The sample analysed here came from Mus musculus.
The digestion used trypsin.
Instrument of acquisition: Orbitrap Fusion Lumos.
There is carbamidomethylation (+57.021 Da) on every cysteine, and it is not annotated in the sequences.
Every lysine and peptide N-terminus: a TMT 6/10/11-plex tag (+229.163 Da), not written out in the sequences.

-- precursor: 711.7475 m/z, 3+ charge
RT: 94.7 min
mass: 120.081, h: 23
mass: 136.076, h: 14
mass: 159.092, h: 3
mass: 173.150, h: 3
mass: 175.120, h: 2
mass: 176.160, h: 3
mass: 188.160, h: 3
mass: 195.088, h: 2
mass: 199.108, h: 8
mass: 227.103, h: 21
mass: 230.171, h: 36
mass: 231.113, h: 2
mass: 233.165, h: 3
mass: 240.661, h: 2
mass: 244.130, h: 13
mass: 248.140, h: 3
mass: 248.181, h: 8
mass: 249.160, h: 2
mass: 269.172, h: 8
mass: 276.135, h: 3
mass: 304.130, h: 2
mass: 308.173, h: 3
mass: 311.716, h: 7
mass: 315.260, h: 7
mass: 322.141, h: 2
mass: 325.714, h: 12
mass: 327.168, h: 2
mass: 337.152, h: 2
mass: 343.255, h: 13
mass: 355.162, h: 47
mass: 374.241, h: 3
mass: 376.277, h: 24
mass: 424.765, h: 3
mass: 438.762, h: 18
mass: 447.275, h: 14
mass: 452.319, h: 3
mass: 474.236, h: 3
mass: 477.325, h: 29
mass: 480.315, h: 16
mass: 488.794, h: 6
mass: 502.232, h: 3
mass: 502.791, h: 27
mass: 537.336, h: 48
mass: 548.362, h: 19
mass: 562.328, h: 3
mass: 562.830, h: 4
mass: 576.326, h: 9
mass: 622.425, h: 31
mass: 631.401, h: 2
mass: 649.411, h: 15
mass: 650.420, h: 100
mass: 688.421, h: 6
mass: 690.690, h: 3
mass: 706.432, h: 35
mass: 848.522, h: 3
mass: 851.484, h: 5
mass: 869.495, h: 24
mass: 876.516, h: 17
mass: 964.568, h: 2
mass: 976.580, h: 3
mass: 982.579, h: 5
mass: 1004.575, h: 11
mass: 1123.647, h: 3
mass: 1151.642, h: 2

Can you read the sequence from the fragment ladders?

Converting the precursor at m/z 711.7475 (3+) to neutral mass gives 2132.221 Da.

Start at 19.018 (water plus a proton) and follow the y series from the C-terminus:
y1 376.277: +357.259 = K(+229.16)
y2 477.325: +101.048 = T
y3 548.362: +71.037 = A
y4 649.411: +101.049 = T
y5 706.432: +57.021 = G
y6 869.495: +163.063 = Y
y7 982.579: +113.084 = L/I
What remains between the final y ion and the whole peptide (MH+)? 1150.65 = residues not identified by this step

Here is the b series, read from the N-terminus and starting from a proton (1.007):
b1 343.255: +342.248 = L/I with the terminal +229.16
b2 480.315: +137.060 = H
b3 537.336: +57.021 = G
b4 650.420: +113.084 = L/I
b6 876.516: +226.096 = a gap, perhaps E + P
b7 1004.575: +128.059 = Q
b8 1151.642: +147.067 = F

Reading, N- to C-terminus: LHGL[gap 226.096]QFLYGTATK (unresolved stretches are given as masses). L is written for L/I.

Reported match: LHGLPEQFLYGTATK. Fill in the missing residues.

PE weighs 226.095, for the gap of 226.096.
The whole peptide comes to 2132.204 Da, against 2132.221 measured.

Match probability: 0.99
Fragment annotation: [(376.277, "y1"), (477.325, "y2"), (548.362, "y3"), (649.411, "y4"), (706.432, "y5"), (869.495, "y6"), (982.579, "y7"), (343.255, "b1"), (480.315, "b2"), (240.661, "b2^2"), (537.336, "b3"), (269.172, "b3^2"), (650.420, "b4"), (325.714, "b4^2"), (374.241, "b5^2"), (876.516, "b6"), (438.762, "b6^2"), (1004.575, "b7"), (502.791, "b7^2"), (1151.642, "b8"), (576.326, "b8^2"), (631.401, "y4-18"), (688.421, "y5-18"), (851.484, "y6-18"), (964.568, "y7-18"), (315.260, "a1"), (452.319, "a2"), (622.425, "a4"), (848.522, "a6"), (976.580, "a7"), (1123.647, "a8"), (195.088, "internal HG"), (199.108, "internal PE-28"), (227.103, "internal PE"), (248.140, "internal QF-28"), (276.135, "internal QF"), (304.130, "internal YGT-18"), (308.173, "internal HGL"), (322.141, "internal YGT"), (337.152, "internal PEQ-18"), (355.162, "internal PEQ"), (502.232, "internal PEQF"), (120.081, "immonium F"), (136.076, "immonium Y"), (230.171, "cleaved tag")]